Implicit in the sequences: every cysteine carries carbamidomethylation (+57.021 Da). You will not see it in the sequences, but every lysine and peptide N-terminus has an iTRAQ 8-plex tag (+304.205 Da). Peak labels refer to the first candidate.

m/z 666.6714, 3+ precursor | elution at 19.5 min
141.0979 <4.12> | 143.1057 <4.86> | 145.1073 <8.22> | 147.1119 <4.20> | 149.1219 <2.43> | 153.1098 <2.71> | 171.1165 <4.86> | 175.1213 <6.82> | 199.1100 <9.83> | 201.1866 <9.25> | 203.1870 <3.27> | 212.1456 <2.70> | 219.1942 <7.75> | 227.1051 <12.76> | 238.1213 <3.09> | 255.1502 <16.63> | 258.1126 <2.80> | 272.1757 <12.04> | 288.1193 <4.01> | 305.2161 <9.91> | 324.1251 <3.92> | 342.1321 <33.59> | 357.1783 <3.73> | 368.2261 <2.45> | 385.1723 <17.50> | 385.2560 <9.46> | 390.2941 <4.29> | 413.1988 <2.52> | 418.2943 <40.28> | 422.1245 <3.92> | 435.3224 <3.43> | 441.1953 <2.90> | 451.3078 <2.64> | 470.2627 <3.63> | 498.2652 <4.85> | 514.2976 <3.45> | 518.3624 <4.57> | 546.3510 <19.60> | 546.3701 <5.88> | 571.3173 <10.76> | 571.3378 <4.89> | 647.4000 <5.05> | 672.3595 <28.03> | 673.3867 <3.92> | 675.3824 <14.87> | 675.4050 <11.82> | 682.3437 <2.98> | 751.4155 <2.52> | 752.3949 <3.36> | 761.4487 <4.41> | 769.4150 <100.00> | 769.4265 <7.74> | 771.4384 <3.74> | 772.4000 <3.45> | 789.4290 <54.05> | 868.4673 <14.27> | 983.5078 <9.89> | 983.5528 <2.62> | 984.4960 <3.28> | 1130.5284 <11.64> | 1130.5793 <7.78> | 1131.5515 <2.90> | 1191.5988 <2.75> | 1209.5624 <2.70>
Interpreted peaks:
175.1213 y1
272.1757 y2
385.2560 y3
514.2976 y4
571.3173 y5
672.3595 y6
769.4150 y7
983.5078 y9
418.2943 b1
546.3510 b2
675.4050 b3
789.4290 b4
1130.5793 b7
255.1502 y2-NH3
368.2261 y3-NH3
751.4155 y7-H2O
752.3949 y7-NH3
1191.5988 y11-H2O
771.4384 b4-H2O
772.4000 b4-NH3
868.4673 b5-H2O
390.2941 a1
518.3624 a2
647.4000 a3
288.1193 int TGE
385.1723 int PTGE
413.1988 int DVPT
441.1953 int PEDV
ID: LQENPEDVPTGELPR (99%)
Modifications: only the fixed ones
Formula: C79[13C]7H140N23[15N]O30
Theoretical neutral mass: 1997.0372 Da
Mass error: -22.4 ppm
Share of listed intensity explained: 65%
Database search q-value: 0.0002
Measured neutral mass: 1996.992 Da
Stretches of unproven order: P5-E6

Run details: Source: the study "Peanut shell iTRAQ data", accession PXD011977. The biological source of the sample is Arachis hypogaea. Sample conditions: run type: fraction series; material: shell; extract: high-pH reversed-phase peptide fraction; itraq channels: mixed treatment conditions. Digest: trypsin. Run on TripleTOF 5600.